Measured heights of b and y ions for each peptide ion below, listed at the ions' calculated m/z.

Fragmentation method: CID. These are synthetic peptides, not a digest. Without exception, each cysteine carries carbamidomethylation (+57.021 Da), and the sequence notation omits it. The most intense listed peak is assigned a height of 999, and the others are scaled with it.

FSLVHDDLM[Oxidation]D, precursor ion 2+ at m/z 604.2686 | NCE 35
235.108	50 [b2]
281.080	220 [y2]
292.663	10 [b5^2]
348.192	40 [b3]
350.177	10 [b6^2]
381.142	20 [y6^2]
394.164	90 [y3]
407.690	20 [b7^2]
430.676	20 [y7^2]
447.260	80 [b4]
464.232	200 [b8^2]
487.218	60 [y8^2]
509.191	120 [y4]
530.734	60 [y9^2]
537.750	999 [b9^2]
584.319	230 [b5]
624.218	90 [y5]
699.346	90 [b6]
761.277	220 [y6]
814.373	200 [b7]
860.345	130 [y7]
927.457	849 [b8]
973.430	160 [y8]
1060.462	40 [y9]
1074.492	40 [b9]

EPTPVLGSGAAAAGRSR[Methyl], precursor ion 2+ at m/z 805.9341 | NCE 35
487.760	10 [y11^2]
544.302	20 [y12^2]
642.363	140 [y14^2]
668.354	10 [b15^2]
692.886	110 [y15^2]
694.377	20 [b7]
702.401	10 [y7]
741.413	999 [y16^2]
773.438	20 [y8]
781.409	20 [b8]
830.459	10 [y9]
974.513	30 [y11]
1087.597	10 [y12]
1422.734	10 [b16]

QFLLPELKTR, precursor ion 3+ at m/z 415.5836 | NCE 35
259.176	360 [y4^2]
276.167	60 [y2]
323.698	30 [y5^2]
372.224	999 [y6^2]
404.262	60 [y3]
428.766	150 [y7^2]
485.292	310 [b8^2]
517.346	30 [y4]

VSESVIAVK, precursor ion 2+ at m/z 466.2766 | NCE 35
147.113	90 [y1]
187.108	330 [b2]
215.655	10 [y4^2]
246.181	50 [y2]
265.189	20 [y5^2]
308.705	10 [y6^2]
316.150	40 [b3]
317.218	200 [y3]
373.226	60 [y7^2]
403.182	70 [b4]
416.742	100 [y8^2]
430.302	220 [y4]
502.251	70 [b5]
529.371	150 [y5]
615.335	130 [b6]
616.403	370 [y6]
686.372	60 [b7]
745.445	999 [y7]
785.440	110 [b8]
832.477	370 [y8]

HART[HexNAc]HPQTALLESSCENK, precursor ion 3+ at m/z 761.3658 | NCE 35
261.156	50 [y2]
365.204	10 [b3]
390.198	10 [y3]
403.699	10 [b5^2]
483.713	20 [y8^2]
516.255	90 [b7^2]
540.255	20 [y9^2]
550.229	80 [y4]
566.778	40 [b8^2]
575.774	30 [y10^2]
602.297	200 [b9^2]
637.261	130 [y5]
658.839	999 [b10^2]
669.331	60 [b4]
690.327	20 [y12^2]
715.381	230 [b11^2]
724.293	290 [y6]
738.854	589 [y13^2]
779.902	80 [b12^2]
806.390	460 [b5]
807.383	150 [y14^2]
823.418	40 [b13^2]
853.336	380 [y7]
866.934	40 [b14^2]
946.950	50 [b15^2]
959.447	30 [y15^2]
966.420	450 [y8]
1011.471	250 [b16^2]
1031.502	519 [b7]
1037.497	40 [y16^2]
1068.492	190 [b17^2]
1073.016	30 [y17^2]
1079.504	190 [y9]
1150.541	110 [y10]
1251.589	220 [y11]
1316.671	50 [b10]
1476.700	40 [y13]

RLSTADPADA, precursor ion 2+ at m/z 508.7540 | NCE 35
205.082	90 [y2]
270.192	10 [b2]
357.224	20 [b3]
371.198	40 [b7^2]
373.172	330 [y4]
406.717	60 [b8^2]
458.272	10 [b4]
464.230	999 [b9^2]
488.199	60 [y5]
529.309	100 [b5]
644.336	539 [b6]
812.426	230 [b8]
927.453	20 [b9]

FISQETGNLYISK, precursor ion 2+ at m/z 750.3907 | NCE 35
234.145	200 [y2]
261.160	160 [b2]
347.229	260 [y3]
348.192	120 [b3]
448.248	20 [y8^2]
476.250	80 [b4]
510.292	450 [y4]
512.769	10 [y9^2]
605.293	280 [b5]
620.314	909 [y11^2]
623.376	130 [y5]
676.856	70 [y12^2]
706.341	180 [b6]
737.419	140 [y6]
763.362	20 [b7]
794.441	609 [y7]
877.405	60 [b8]
895.488	889 [y8]
990.489	180 [b9]
1024.531	669 [y9]
1152.589	180 [y10]
1153.552	290 [b10]
1239.622	999 [y11]
1266.636	330 [b11]
1353.668	70 [b12]

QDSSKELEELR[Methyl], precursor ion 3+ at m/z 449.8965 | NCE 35
189.135	210 [y1]
216.134	30 [y3^2]
244.093	50 [b2]
273.630	10 [b5^2]
280.656	90 [y4^2]
302.219	380 [y2]
331.125	20 [b3]
337.198	160 [y5^2]
338.151	40 [b6^2]
394.693	60 [b7^2]
401.719	120 [y6^2]
418.157	80 [b4]
431.261	999 [y3]
459.214	30 [b8^2]
465.766	180 [y7^2]
509.282	130 [y8^2]
523.735	60 [b9^2]
546.252	100 [b5]
552.798	410 [y9^2]
560.304	599 [y4]
580.278	80 [b10^2]
610.312	190 [y10^2]
673.388	90 [y5]
675.294	20 [b6]
802.430	30 [y6]